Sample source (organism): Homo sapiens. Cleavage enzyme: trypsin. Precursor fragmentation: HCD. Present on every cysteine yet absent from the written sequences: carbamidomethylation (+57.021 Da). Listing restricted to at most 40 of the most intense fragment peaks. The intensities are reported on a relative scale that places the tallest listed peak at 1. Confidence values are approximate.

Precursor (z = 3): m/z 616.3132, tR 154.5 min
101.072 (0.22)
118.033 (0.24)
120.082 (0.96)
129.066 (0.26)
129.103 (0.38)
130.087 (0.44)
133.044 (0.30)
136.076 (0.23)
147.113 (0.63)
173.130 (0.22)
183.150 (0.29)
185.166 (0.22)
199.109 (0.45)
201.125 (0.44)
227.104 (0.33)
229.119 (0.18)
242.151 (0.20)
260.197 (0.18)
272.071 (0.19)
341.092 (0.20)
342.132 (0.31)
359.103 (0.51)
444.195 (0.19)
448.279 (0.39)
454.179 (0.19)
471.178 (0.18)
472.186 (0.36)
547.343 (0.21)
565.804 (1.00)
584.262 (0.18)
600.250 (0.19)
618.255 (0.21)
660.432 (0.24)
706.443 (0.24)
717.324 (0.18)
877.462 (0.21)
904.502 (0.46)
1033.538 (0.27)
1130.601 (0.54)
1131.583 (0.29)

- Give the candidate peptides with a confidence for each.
  * ECSLQVPEDELVSTLK (99%)

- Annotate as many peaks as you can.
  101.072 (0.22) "immonium Q"
118.033 (0.24) "?"
120.082 (0.96) "?"
129.066 (0.26) "?"
129.103 (0.38) "y1-H2O"
130.087 (0.44) "y1-NH3"
133.044 (0.30) "immonium C(cam)"
136.076 (0.23) "?"
147.113 (0.63) "y1"
173.130 (0.22) "internal SL-CO"
183.150 (0.29) "?"
185.166 (0.22) "?"
199.109 (0.45) "internal PE-CO"
201.125 (0.44) "internal SL"
227.104 (0.33) "internal PE"
229.119 (0.18) "?"
242.151 (0.20) "internal LQ"
260.197 (0.18) "y2"
272.071 (0.19) "b2-H2O"
341.092 (0.20) "?"
342.132 (0.31) "internal PED"
359.103 (0.51) "b3-H2O"
444.195 (0.19) "?"
448.279 (0.39) "y4"
454.179 (0.19) "?"
471.178 (0.18) "internal PEDE"
472.186 (0.36) "b4-H2O"
547.343 (0.21) "y5"
565.804 (1.00) "y10^2"
584.262 (0.18) "internal PEDEL"
600.250 (0.19) "b5-H2O"
618.255 (0.21) "b5"
660.432 (0.24) "y6"
706.443 (0.24) "?"
717.324 (0.18) "b6"
877.462 (0.21) "?"
904.502 (0.46) "y8"
1033.538 (0.27) "y9"
1130.601 (0.54) "y10"
1131.583 (0.29) "?"

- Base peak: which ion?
  The peak at m/z 565.804 comes from y10^2, that is, the last 10 residues (PEDELVSTLK), charge 2+.

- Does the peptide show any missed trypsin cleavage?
  Zero.